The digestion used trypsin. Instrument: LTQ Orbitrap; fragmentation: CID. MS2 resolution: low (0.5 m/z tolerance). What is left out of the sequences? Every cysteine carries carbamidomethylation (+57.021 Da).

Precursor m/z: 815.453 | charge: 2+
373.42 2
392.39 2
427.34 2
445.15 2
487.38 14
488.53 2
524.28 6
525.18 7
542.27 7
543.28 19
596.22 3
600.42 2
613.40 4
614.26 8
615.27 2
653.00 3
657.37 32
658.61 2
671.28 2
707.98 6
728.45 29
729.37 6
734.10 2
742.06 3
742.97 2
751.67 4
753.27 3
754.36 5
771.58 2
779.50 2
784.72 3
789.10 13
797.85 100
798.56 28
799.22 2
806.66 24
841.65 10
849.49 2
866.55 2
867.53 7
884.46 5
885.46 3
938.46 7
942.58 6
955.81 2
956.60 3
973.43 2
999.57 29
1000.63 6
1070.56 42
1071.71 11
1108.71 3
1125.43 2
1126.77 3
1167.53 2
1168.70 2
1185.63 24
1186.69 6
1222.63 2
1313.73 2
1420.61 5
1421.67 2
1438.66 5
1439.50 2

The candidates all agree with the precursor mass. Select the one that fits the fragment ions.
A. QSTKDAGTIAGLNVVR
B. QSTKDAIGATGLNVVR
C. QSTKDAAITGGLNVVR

Option A, QSTKDAGTIAGLNVVR. b and y ions matched to peaks: 16 for A, 13 for B and 13 for C.

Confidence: confident
Assigned peaks: b4-H2O = 427.34 | b4 = 445.15 | y4 or b10++ = 487.38 | b5-H2O = 542.27 | b5-NH3 = 543.28 | y5 = 600.42 | b6-H2O = 613.40 | b6-NH3 = 614.26 | b6-NH3 isotope = 615.27 | y6 = 657.37 | b7-NH3 = 671.28 | y14++ = 707.98 | y7 = 728.45 | y7 isotope = 729.37 | prec-H2O++ = 806.66 | y8 = 841.65 | b9-H2O = 884.46 | y9 = 942.58 | b10 = 973.43 | y10 = 999.57 | y10 isotope = 1000.63 | y11 = 1070.56 | y11 isotope = 1071.71 | y12 = 1185.63 | y12 isotope = 1186.69 | y13 = 1313.73 | b15-NH3 = 1438.66 | b15-NH3 isotope = 1439.50